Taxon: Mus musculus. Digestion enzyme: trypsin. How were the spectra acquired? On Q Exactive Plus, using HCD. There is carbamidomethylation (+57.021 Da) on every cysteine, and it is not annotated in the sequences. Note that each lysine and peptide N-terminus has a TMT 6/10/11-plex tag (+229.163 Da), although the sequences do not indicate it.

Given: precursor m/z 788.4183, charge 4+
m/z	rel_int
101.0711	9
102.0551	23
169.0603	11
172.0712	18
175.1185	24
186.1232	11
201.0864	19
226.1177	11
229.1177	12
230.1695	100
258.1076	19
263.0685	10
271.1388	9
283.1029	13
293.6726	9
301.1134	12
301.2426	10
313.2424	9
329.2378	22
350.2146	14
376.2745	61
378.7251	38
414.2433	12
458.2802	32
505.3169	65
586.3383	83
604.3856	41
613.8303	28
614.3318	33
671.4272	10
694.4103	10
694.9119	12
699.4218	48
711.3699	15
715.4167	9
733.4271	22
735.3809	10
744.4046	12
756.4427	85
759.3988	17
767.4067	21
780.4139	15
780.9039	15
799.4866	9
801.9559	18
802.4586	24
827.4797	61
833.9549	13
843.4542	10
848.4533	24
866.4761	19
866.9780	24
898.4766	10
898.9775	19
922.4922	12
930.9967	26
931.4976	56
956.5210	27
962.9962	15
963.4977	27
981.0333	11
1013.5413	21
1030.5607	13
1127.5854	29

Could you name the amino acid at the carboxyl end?
K = lysine.

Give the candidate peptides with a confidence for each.
VEQLGAEGNVEESQKVM[Oxidation]DEVEK (prob. 0.90)

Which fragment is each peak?
* 101.0711 = immonium Q
* 102.0551 = immonium E
* 172.0712 = internal-GN
* 201.0864 = internal-AE
* 229.1177 = internal-VE
* 230.1695 = tag ion
* 258.1076 = internal-EQ
* 263.0685 = internal-M[Oxidation]D
* 271.1388 = internal-GNV
* 283.1029 = internal-EGN-H2O
* 301.1134 = internal-EGN
* 301.2426 = a1
* 329.2378 = b1
* 376.2745 = y1
* 458.2802 = b2
* 505.3169 = y2
* 586.3383 = b3
* 604.3856 = y3
* 671.4272 = a4
* 699.4218 = b4
* 715.4167 = y4-H2O
* 733.4271 = y4
* 756.4427 = b5
* 799.4866 = a6
* 801.9559 = y10-CH4SO(2+)
* 802.4586 = y10-CH4SO(2+) iso1
* 827.4797 = b6
* 833.9549 = y10(2+)
* 848.4533 = y5
* 866.4761 = y11-CH4SO(2+)
* 866.9780 = y11-CH4SO(2+) iso1
* 898.4766 = y11(2+)
* 898.9775 = y11(2+) iso1
* 930.9967 = y12-CH4SO(2+)
* 931.4976 = y12-CH4SO(2+) iso1
* 956.5210 = b7
* 962.9962 = y12(2+)
* 963.4977 = y12(2+) iso1
* 1013.5413 = b8
* 1030.5607 = y7-CH4SO
* 1127.5854 = b9

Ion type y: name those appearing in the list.
y1, y2, y3, y4, y5, y10, y11 and y12.